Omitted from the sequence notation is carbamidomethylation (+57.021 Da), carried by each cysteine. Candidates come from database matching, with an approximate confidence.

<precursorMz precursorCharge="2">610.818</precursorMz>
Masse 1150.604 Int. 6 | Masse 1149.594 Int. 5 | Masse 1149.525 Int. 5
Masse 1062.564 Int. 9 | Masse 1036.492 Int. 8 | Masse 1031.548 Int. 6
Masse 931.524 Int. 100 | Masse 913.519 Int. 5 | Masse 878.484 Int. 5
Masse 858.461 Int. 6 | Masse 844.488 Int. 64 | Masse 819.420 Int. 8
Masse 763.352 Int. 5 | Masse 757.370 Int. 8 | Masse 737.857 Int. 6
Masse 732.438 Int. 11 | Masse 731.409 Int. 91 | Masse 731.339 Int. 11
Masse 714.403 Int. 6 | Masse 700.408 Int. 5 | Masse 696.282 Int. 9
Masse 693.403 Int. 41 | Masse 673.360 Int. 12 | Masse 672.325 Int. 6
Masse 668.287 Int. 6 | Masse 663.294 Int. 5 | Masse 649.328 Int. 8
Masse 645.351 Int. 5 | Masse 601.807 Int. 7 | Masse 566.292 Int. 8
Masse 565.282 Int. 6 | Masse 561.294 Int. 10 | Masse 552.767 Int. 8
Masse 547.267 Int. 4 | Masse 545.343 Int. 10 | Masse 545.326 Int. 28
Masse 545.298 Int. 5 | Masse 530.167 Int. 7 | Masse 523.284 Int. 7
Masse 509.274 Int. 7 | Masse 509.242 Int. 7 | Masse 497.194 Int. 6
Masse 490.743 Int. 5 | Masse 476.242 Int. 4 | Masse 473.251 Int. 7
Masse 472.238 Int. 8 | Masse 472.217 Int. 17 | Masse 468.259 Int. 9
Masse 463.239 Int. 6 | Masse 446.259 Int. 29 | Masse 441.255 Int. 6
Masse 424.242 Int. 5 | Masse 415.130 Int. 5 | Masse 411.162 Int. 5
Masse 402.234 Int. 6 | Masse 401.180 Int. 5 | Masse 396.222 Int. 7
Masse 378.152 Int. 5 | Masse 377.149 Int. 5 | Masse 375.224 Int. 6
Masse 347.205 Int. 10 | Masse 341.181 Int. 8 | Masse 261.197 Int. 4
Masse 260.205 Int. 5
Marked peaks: y_3 at 375.224 | b_4 at 377.149 | y_4 at 446.259 | b_5-H2O at 472.217 | y_5 at 545.326 | y_10-H2O(2+) at 566.292 | y_6 at 731.409 | b_7-H2O at 757.370 | y_7 at 844.488 | y_8-H2O at 913.519 | y_8 at 931.524 | y_9 at 1062.564 | y_10 at 1149.594 | y_10+i at 1150.604
Proposed peptide: ASMSLWVADLK (confidence 0.99)
Modifications: none | Monoisotopic mass: 1219.6271 Da | Source protein: Acylamino-acid-releasing enzyme (CCNA_02065, A0A0H3C9P9) | Organism: Caulobacter vibrioides

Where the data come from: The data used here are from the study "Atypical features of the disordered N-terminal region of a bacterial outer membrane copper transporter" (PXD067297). The sample was taken from Caulobacter vibrioides NA1000. Recorded for this sample: strain: NA1000; medium: PYE. Digestion: trypsin. The experiment used timsTOF Pro as its mass spectrometer.